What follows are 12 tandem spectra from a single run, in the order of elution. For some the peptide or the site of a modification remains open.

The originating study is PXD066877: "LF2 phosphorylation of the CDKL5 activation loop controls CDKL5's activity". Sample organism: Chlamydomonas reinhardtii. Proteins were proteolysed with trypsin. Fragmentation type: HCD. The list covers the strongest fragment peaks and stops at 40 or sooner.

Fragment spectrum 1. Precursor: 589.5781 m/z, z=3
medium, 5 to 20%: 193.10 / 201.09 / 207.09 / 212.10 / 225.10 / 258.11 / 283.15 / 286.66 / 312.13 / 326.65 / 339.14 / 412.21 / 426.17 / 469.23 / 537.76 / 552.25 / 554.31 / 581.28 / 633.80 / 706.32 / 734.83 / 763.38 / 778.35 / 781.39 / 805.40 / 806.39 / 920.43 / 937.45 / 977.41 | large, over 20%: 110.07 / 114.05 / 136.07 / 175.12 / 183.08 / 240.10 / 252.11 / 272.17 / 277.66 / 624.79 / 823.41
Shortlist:
#1 [Acetyl]-ASGYSSHNPGDGRS[Phospho]PR (0.99)
PTMs: acetylation on the N-terminus and phosphorylation on S14
Calculated mass: 1765.7169 Da
Protein match: Uncharacterized protein (CHLRE_17g740261v5, A0A2K3CRP4)
Labelled peaks: immonium H = 110.07, b1 = 114.05, immonium Y = 136.07, y1 = 175.12, b2-H2O = 183.08, b2 = 201.09, SH-H2O internal = 207.09, NP internal = 212.10, SH internal = 225.10, b3-H2O = 240.10, HN internal = 252.11, b3 = 258.11, y2 = 272.17, y5-H3PO4++ = 277.66, SSH internal = 312.13, y5++ = 326.65, SHN internal = 339.14, y8-H3PO4++ = 412.21, SSHN internal = 426.17, y9-H3PO4++ = 469.23, y10-H3PO4++ = 537.76, y5-H3PO4 = 554.31, y11-H3PO4++ = 581.28, y12-H3PO4++ = 624.79, y13-H3PO4++ = 706.32, y14-H3PO4++ = 734.83, y15-H3PO4++ = 778.35, y8-H3PO4 = 823.41, y9-H3PO4 = 937.45

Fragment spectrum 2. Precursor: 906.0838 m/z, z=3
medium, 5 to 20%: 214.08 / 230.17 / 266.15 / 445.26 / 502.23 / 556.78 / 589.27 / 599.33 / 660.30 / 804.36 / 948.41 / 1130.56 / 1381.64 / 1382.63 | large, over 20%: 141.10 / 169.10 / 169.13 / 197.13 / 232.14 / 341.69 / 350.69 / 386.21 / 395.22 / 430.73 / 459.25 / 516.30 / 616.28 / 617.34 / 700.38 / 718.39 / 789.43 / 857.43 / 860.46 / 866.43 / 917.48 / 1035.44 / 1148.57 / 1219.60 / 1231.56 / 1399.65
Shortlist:
#1 [TMT6plex]-GSAATTAAGSGSAPAPVSGSGSASGSGS[Phospho]GR (0.60)
#2 [TMT6plex]-GSAATTAAGSGSAPAPVSGSGSASGS[Phospho]GSGR (0.35)
Protein match: Uncharacterized protein (CHLRE_17g731001v5, A0A2K3CR03)
Labelled peaks (top candidate): AP-CO internal = 141.10, AP internal = 169.10, PV-CO internal = 169.13, PV internal = 197.13, whole tag = 230.17, y2 = 232.14, PAP internal = 266.15, b3 = 445.26, y6-H3PO4 = 502.23, b4 = 516.30, y7-H3PO4 = 589.27, b5-H2O = 599.33, y15-H3PO4++ = 616.28, b5 = 617.34, y8-H3PO4 = 660.30, b6-H2O = 700.38, b6 = 718.39, b7 = 789.43, y10-H3PO4 = 804.36, b8 = 860.46, b9 = 917.48, y12-H3PO4 = 948.41, y13-H3PO4 = 1035.44, b12-H2O = 1130.56, b12 = 1148.57, b13 = 1219.60, y15-H3PO4 = 1231.56, y17-H3PO4 = 1399.65

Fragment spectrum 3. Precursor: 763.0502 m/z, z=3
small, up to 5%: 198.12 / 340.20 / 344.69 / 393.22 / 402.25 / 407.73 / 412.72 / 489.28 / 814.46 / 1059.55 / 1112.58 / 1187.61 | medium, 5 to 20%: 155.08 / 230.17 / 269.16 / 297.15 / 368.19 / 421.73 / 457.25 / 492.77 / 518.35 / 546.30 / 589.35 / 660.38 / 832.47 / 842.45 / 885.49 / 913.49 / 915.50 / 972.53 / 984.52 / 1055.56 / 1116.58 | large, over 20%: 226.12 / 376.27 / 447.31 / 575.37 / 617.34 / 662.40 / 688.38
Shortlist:
#1 [TMT6plex]-TASGAAPGAAAGSGTS[Phospho]TSGAAK[TMT6plex] (0.50)
#2 [TMT6plex]-TASGAAPGAAAGSGTST[Phospho]SGAAK[TMT6plex] (0.20)
#3 [TMT6plex]-TASGAAPGAAAGS[Phospho]GTSTSGAAK[TMT6plex] (0.15)
#4 [TMT6plex]-TASGAAPGAAAGSGT[Phospho]STSGAAK[TMT6plex] (0.10)
Protein match: Uncharacterized protein (CHLRE_16g658900v5, A0A2K3CTE7)
Labelled peaks (top candidate): PG internal = 155.08, APG internal = 226.12, whole tag = 230.17, GAAP internal = 297.15, PGAAA internal = 368.19, y1 = 376.27, b2 = 402.25, y2 = 447.31, b3 = 489.28, y3 = 518.35, b4 = 546.30, y4 = 575.37, a5 = 589.35, b5 = 617.34, a6 = 660.38, y5 = 662.40, b6 = 688.38, a8 = 814.46, y7-H3PO4 = 832.47, b8 = 842.45, a9 = 885.49, b9 = 913.49, b10 = 984.52, b11 = 1055.56, b12 = 1112.58

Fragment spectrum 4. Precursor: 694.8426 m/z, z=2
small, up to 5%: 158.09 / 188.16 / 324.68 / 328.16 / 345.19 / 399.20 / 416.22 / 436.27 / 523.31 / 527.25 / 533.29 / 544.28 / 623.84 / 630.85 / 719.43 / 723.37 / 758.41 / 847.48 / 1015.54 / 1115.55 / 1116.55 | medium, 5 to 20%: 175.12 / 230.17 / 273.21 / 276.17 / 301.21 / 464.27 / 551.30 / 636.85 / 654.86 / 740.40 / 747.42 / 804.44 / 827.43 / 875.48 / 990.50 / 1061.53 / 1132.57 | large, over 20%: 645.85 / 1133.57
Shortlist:
#1 [TMT6plex]-AYSPVGAAS[Phospho]TR (0.98)
PTMs: a TMT 6/10/11-plex tag on the N-terminus and phosphorylation on S9
Calculated mass: 1387.6700 Da
Protein match: Uncharacterized protein (CHLRE_11g475600v5, A0A2K3D8B9)
Labelled peaks: y1-NH3 = 158.09, y1 = 175.12, whole tag = 230.17, a1 = 273.21, y2 = 276.17, b1 = 301.21, y3-H3PO4 = 345.19, y4-H3PO4 = 416.22, a2 = 436.27, b2 = 464.27, a3 = 523.31, b3-H2O = 533.29, y6-H3PO4 = 544.28, b3 = 551.30, precursor-H3PO4++ = 645.85, a5 = 719.43, y8-H3PO4 = 740.40, b5 = 747.42, b6 = 804.44, y9-H3PO4 = 827.43, a7 = 847.48, b7 = 875.48, y10-H3PO4 = 990.50, b9-H3PO4 = 1015.54

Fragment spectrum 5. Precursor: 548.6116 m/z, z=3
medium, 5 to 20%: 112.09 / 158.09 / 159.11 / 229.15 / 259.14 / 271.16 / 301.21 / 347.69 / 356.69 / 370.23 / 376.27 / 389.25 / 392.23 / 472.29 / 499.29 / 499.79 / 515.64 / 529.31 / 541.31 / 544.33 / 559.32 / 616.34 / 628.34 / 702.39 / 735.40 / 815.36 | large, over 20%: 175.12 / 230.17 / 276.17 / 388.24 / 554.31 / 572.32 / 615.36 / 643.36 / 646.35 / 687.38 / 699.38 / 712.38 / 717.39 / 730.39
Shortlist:
#1 [TMT6plex]-ASPSASVASST[Phospho]LTR (0.85)
#2 [TMT6plex]-ASPSASVASS[Phospho]TLTR (0.15)
PTMs: a TMT 6/10/11-plex tag on the N-terminus and phosphorylation on T11
Calculated mass: 1642.8130 Da
Labelled peaks (top candidate): immonium R-NH3 = 112.09, y1-NH3 = 158.09, y1 = 175.12, whole tag = 230.17, y2-NH3 = 259.14, y2 = 276.17, b1 = 301.21, b2-H2O = 370.23, b2 = 388.24, y3 = 389.25, y4-H3PO4 = 472.29, a4 = 544.33, b4-H2O = 554.31, y5-H3PO4 = 559.32, b4 = 572.32, a5 = 615.36, b5 = 643.36, y6-H3PO4 = 646.35, a6 = 702.39, b6-H2O = 712.38, y7-H3PO4 = 717.39, b6 = 730.39, y7 = 815.36

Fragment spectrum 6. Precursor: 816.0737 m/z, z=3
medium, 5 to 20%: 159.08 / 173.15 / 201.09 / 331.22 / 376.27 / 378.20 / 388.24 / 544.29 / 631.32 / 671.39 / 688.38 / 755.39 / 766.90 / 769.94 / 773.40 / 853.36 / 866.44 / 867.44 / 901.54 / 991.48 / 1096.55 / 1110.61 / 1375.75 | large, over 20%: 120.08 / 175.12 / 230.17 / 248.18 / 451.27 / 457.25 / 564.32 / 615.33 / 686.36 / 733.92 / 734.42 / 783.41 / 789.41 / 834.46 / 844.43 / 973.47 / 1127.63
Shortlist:
#1 [TMT6plex]-TGSS[Phospho]AASAEFTPESK[TMT6plex]PANR (0.60)
#2 [TMT6plex]-TGS[Phospho]SAASAEFTPESK[TMT6plex]PANR (0.35)
Protein match: Uncharacterized protein (CHLRE_05g241900v5, A0A2K3DSJ4)
Labelled peaks (top candidate): immonium F = 120.08, AS internal = 159.08, y1 = 175.12, AE internal = 201.09, whole tag = 230.17, b1 = 331.22, b2 = 388.24, y6++ = 451.27, y4 = 457.25, b4-H3PO4 = 544.29, y8++ = 564.32, b5-H3PO4 = 615.33, PESK[TMT6plex] internal = 671.39, b6-H3PO4 = 686.36, y10++ = 688.38, b7-H3PO4 = 773.40, precursor-H3PO4+++ = 783.41, b8-H3PO4 = 844.43, b7-H2O = 853.36, y14++ = 867.44, y6 = 901.54, b9-H3PO4 = 973.47, y8-NH3 = 1110.61, y8 = 1127.63, y10 = 1375.75

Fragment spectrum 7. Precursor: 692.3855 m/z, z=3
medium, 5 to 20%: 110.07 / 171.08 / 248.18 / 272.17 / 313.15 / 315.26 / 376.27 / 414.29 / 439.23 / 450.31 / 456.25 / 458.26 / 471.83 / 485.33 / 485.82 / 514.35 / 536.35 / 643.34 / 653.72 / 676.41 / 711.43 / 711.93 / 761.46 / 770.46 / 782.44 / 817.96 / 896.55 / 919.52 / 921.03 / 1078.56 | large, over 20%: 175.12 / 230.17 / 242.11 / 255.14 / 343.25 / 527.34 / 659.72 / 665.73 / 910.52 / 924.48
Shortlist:
#1 [TMT6plex]-IAAGK[TMT6plex]AT[Phospho]PGGSAVPSPR (0.99)
PTMs: a TMT 6/10/11-plex tag on the N-terminus, a TMT 6/10/11-plex tag on K5 and phosphorylation on T7
Calculated mass: 2074.1342 Da
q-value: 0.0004
Protein match: Uncharacterized protein (CHLRE_05g243801v5, A0A2K3DSB2)
Labelled peaks: y1 = 175.12, whole tag = 230.17, y2-NH3 = 255.14, y2 = 272.17, a1 = 315.26, b1 = 343.25, b2 = 414.29, y4-NH3 = 439.23, b5++ = 450.31, y4 = 456.25, b3 = 485.33, b6++ = 485.82, b7-H3PO4++ = 527.34, precursor-H3PO4+++ = 659.72, b11-H3PO4++ = 676.41, b12-H3PO4++ = 711.93, b13-H3PO4++ = 761.46, y15-H3PO4++ = 782.44, y16-H3PO4++ = 817.96, y10 = 924.48, y12-H3PO4 = 1078.56

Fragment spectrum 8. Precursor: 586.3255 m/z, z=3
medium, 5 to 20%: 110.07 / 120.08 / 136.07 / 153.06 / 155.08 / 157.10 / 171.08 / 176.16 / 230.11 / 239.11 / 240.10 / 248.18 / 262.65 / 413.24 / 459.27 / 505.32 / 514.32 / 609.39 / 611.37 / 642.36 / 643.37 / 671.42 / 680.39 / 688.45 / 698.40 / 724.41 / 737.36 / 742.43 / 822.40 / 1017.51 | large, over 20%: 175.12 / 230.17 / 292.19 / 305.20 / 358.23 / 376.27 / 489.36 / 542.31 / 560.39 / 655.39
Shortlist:
#1 [TMT6plex]-QTT[Phospho]LSTQQAIK[TMT6plex] (0.90)
PTMs: a TMT 6/10/11-plex tag on the N-terminus, phosphorylation on T3 and a TMT 6/10/11-plex tag on K11
Calculated mass: 1755.9538 Da
Protein match: PGG domain-containing protein (CHLRE_12g543500v5, A8IY23)
Labelled peaks: TQ internal = 230.11, whole tag = 230.17, b1 = 358.23, y1 = 376.27, b2 = 459.27, y2 = 489.36, b3-H3PO4 = 542.31, y3 = 560.39, b4-H3PO4 = 655.39, y4-NH3 = 671.42, y4 = 688.45, b5-H3PO4 = 742.43, b5-H2O = 822.40

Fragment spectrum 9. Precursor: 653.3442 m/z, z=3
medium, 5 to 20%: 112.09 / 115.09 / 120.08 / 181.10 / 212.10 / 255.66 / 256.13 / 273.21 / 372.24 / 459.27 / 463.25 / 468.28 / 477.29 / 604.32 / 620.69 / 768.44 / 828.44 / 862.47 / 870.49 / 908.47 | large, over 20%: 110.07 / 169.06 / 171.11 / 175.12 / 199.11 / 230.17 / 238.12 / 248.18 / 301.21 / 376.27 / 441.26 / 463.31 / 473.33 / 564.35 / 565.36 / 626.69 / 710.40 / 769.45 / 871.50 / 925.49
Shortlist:
#1 [TMT6plex]-AAS[Phospho]PLAGRPPIMPNTR (0.90)
PTMs: a TMT 6/10/11-plex tag on the N-terminus and phosphorylation on S3
Calculated mass: 1957.0172 Da
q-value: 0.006
Protein match: Uncharacterized protein (CHLRE_12g522200v5, A0A2K3D479)
Labelled peaks: immonium R-NH3 = 112.09, y1 = 175.12, whole tag = 230.17, a1 = 273.21, b1 = 301.21, b2 = 372.24, b3-H3PO4 = 441.26, y8++ = 463.25, b8-H3PO4++ = 468.28, precursor-H3PO4+++ = 620.69, y13++ = 710.40, y7 = 828.44, y8-NH3 = 908.47, y8 = 925.49

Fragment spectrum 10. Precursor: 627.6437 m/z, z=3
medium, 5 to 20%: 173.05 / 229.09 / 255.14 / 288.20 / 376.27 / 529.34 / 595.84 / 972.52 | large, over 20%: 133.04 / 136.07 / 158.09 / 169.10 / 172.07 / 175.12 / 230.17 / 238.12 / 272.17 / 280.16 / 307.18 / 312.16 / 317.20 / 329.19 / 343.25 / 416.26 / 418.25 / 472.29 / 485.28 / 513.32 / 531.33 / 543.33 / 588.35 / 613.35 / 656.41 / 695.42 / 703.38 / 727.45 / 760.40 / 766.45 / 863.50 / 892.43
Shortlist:
#1 [TMT6plex]-STLGDGC[Carbamidomethyl]PAS[Phospho]PLQLR (0.99)
PTMs: a TMT 6/10/11-plex tag on the N-terminus, carbamidomethylation on C7 and phosphorylation on S10
Calculated mass: 1879.9066 Da
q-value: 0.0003
Protein match: Uncharacterized protein (CHLRE_07g325717v5, A0A2K3DJD9)
Labelled peaks: immonium C(cam) = 133.04, y1-NH3 = 158.09, PA internal = 169.10, GD internal = 173.05, y1 = 175.12, whole tag = 230.17, y2 = 288.20, b1 = 317.20, y3 = 416.26, b2 = 418.25, b3-H2O = 513.32, y4 = 529.34, b3 = 531.33, b4 = 588.35, y6-H3PO4 = 695.42, b5 = 703.38, b6 = 760.40, y7-H3PO4 = 766.45, y8-H3PO4 = 863.50

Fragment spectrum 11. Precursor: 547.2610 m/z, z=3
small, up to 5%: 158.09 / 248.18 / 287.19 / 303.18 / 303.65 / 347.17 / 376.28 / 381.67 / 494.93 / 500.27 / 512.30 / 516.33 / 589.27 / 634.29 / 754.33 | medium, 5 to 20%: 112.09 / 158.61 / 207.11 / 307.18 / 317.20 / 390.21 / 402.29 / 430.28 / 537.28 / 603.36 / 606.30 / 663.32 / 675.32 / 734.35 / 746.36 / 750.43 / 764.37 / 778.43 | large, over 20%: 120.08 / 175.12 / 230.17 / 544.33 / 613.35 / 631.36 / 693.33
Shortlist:
#1 [TMT6plex]-SINSFASS[Phospho]FSQR (0.95)
PTMs: a TMT 6/10/11-plex tag on the N-terminus and phosphorylation on S8
Calculated mass: 1638.7606 Da
Protein match: Protein kinase domain-containing protein (CHLRE_14g626466v5, A0A2K3CYC2)
Labelled peaks: immonium R-NH3 = 112.09, immonium F = 120.08, y1-NH3 = 158.09, y1 = 175.12, whole tag = 230.17, y2 = 303.18, y5-H3PO4++ = 303.65, b1 = 317.20, y6-H3PO4++ = 347.17, y3 = 390.21, a2 = 402.29, b2 = 430.28, a3 = 516.33, y4 = 537.28, b3 = 544.33, a4 = 603.36, y5-H3PO4 = 606.30, b4-H2O = 613.35, b4 = 631.36, y6-H3PO4 = 693.33, a5 = 750.43, y7-H3PO4 = 764.37, b5 = 778.43

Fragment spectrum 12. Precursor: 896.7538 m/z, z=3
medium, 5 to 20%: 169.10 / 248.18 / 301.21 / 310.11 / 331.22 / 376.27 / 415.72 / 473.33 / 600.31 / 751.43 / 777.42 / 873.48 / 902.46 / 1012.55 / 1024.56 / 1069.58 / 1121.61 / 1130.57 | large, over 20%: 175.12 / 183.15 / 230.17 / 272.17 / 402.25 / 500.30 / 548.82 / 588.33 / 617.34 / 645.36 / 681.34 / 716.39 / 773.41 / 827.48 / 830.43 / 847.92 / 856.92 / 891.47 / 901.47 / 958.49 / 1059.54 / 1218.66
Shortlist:
#1 [TMT6plex]-TAWGAGGAGTAGNSS[Phospho]GGGAPLPYM[Oxidation]VR (0.55)
#2 [TMT6plex]-TAWGAGGAGTAGNS[Phospho]SGGGAPLPYM[Oxidation]VR (0.45)
Protein match: Uncharacterized protein (CHLRE_01g009850v5, A0A2K3E5B7)
Labelled peaks (top candidate): y1 = 175.12, whole tag = 230.17, b1 = 331.22, b2 = 402.25, b3 = 588.33, y5-CH4SO = 617.34, b4 = 645.36, y5 = 681.34, b5 = 716.39, b6 = 773.41, y7-CH4SO = 827.48, b7 = 830.43, a8 = 873.48, y7 = 891.47, b8 = 901.47, b9 = 958.49, y10-CH4SO = 1012.55, b10 = 1059.54, y11-CH4SO = 1069.58, b11 = 1130.57